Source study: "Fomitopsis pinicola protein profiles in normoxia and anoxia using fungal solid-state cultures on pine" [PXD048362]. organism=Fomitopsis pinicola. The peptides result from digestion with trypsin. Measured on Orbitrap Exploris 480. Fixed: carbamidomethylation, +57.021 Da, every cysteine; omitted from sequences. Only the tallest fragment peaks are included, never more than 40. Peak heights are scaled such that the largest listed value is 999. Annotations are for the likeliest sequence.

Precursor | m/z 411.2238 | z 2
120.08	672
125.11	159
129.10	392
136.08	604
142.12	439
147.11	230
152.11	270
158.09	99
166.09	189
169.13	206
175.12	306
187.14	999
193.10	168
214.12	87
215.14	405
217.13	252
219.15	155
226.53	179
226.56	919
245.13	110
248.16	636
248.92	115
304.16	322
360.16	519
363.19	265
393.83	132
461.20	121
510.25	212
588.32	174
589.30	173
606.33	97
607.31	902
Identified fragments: F immonium = 120.08 | y1-H2O = 129.10 | y1 = 147.11 | a2 = 187.14 | b2 = 215.14 | PF-CO internal = 217.13 | PF internal = 245.13 | y2 = 248.16 | y5²⁺ = 304.16 | PFD internal = 360.16 | y3 = 363.19 | y4 = 510.25 | y5-H2O = 589.30 | y5 = 607.31
Top hit: LTPFDTK, 98%
Chemical formula: C38H60N8O12
Mass error: -0.0 ppm
Source protein: Formate dehydrogenase (FOMPIDRAFT_1168917, S8F027)
Position in protein: 181-187
Measured neutral mass: 820.433 Da
Order not fixed by the main ion series: L1-T2